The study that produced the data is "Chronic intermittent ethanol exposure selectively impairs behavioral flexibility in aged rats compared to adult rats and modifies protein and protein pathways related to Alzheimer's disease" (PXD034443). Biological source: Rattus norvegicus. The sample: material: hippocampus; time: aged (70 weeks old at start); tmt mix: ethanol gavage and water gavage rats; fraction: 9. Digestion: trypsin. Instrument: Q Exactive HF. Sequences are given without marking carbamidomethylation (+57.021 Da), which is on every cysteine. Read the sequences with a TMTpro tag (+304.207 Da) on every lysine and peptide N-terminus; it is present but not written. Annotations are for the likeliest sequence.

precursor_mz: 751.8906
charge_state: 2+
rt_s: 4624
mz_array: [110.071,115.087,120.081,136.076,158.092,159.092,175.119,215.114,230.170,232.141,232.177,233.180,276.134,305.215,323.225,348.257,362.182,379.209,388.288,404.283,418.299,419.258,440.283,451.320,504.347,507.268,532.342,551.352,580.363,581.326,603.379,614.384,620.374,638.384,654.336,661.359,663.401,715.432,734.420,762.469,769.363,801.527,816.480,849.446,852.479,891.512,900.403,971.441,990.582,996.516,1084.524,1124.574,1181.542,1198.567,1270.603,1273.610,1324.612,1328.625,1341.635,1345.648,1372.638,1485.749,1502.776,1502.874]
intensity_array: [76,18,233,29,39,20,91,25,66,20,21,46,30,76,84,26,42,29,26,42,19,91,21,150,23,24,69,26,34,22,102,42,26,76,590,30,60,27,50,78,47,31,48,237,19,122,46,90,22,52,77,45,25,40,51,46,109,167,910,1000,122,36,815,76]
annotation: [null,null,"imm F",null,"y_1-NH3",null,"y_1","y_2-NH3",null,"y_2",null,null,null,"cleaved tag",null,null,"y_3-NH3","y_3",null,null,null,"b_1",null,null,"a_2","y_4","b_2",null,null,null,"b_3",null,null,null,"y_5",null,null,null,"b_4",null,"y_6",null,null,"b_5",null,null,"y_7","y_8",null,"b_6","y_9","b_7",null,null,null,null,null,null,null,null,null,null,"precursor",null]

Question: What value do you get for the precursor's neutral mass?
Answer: Multiplying (m/z − 1.00728) by 2 gives a neutral mass of 1501.767 Da.

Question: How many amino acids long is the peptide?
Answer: Residue count: 10.

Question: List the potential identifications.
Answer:
* NLAMDFQFGR 0.99

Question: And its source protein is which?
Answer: Osmosensitive cation channel TMEM63C (Tmem63c, D3ZNF5), residues 587 to 596; it is shared, with other genes numbering 1.

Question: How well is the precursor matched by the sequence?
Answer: The calculated m/z is 751.8909, so the error is -0.4 ppm.